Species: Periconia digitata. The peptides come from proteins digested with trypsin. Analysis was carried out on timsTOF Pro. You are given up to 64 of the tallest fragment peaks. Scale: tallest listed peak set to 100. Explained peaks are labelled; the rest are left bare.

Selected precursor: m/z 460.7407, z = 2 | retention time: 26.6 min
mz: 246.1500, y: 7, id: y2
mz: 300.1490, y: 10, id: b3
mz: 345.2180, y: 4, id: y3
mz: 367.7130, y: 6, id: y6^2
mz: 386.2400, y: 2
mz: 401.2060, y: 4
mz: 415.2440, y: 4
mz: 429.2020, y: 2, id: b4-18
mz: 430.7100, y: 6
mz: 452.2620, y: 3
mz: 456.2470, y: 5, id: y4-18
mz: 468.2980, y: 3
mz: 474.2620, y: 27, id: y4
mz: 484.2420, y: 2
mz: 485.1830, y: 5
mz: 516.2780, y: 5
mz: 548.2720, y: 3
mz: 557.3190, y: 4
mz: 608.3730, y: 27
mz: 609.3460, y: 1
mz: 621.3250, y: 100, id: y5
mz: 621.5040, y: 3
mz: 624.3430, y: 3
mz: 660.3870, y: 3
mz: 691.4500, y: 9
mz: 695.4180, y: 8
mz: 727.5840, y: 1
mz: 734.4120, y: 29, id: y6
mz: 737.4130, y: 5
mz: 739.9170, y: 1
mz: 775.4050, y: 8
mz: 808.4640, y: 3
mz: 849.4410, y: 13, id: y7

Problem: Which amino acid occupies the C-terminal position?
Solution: Arginine [R].

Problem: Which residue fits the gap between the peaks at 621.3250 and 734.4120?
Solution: The difference is 113.0870, which corresponds to leucine or isoleucine (L/I), residue mass 113.0841.

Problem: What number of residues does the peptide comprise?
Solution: A total of 8 residues.

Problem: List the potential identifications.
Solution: ADLFEVAR [99%]

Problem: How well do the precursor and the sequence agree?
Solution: Theoretical m/z = 460.7454, thus error = -10.3 ppm.

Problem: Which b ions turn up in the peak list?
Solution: b3.